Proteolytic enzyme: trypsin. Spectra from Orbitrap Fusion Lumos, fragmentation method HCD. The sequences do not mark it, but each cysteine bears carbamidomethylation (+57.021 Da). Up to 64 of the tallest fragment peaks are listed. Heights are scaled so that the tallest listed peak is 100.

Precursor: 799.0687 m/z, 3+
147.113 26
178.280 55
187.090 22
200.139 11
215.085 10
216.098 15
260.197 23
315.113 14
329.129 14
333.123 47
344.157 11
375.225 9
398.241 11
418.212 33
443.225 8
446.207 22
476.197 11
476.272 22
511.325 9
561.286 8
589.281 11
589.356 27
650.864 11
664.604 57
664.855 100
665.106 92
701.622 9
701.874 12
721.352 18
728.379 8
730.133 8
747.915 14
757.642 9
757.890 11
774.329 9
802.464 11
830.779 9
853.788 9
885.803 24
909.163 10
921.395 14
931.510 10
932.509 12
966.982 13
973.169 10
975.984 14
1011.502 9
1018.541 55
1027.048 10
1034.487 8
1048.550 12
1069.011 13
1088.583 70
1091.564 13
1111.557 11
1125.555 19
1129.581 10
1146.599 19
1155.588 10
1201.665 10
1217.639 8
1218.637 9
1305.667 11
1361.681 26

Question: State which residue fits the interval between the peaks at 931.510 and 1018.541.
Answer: gap=87.031; residue=serine (S); residue mass=87.032

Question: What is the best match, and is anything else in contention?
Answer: MSNIPACFLGSAQSENVLTDIK (prob. 0.90)

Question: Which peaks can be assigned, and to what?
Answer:
147.113  y(1)
216.098  internal GSA
260.197  y(2)
315.113  b(3)-H2O
329.129  internal PAC
333.123  b(3)
344.157  internal GSAQ
375.225  y(3)
418.212  a(4)
446.207  b(4)
476.197  internal PACF
476.272  y(4)
589.281  internal PACFL
589.356  y(5)
774.329  b(7)
802.464  y(7)
921.395  b(8)
931.510  y(8)
932.509  y(8) 13C
966.982  y(18)-NH3^2+
1018.541  y(9)
1034.487  b(9)
1129.581  y(10)-NH3
1146.599  y(10)
1217.639  y(11)
1218.637  y(11) 13C
1361.681  y(13)

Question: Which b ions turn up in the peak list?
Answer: b3, b4, b7, b8 and b9.